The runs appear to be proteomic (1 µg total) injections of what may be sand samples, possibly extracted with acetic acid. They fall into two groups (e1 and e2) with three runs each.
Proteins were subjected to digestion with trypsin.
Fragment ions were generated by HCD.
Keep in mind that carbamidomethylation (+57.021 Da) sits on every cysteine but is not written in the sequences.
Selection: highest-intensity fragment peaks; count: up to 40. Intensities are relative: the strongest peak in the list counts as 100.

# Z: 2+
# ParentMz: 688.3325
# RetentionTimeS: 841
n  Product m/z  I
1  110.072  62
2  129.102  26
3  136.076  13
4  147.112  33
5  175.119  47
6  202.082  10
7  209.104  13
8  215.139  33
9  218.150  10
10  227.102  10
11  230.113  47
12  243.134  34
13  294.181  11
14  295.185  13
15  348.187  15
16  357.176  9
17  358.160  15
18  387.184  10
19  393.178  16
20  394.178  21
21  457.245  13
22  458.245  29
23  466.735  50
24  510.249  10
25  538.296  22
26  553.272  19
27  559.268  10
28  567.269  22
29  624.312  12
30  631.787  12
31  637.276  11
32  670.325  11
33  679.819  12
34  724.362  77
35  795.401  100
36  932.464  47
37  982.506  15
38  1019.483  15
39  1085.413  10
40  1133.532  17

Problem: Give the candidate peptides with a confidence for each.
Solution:
1. LENSHAGEYTVR [99%]

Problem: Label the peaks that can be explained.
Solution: y7 = 795.401 | y6 = 724.362 | imm H = 110.072 | y8++ = 466.735 | y1 = 175.119 | y8 = 932.464 | b2 = 243.134 | a2 = 215.139 | y10++ = 567.269 | y4 = 538.296 | y10 = 1133.532 | y9 = 1019.483 | imm Y = 136.076 | HA internal = 209.104 | prec-NH3++ = 679.819 | y11++ = 631.787 | NS internal = 202.082 | y9++ = 510.249 | b3 = 357.176

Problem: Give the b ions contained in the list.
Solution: b2 and b3.

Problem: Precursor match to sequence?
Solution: The calculated m/z equals 688.3337; accordingly, the error equals -1.7 ppm.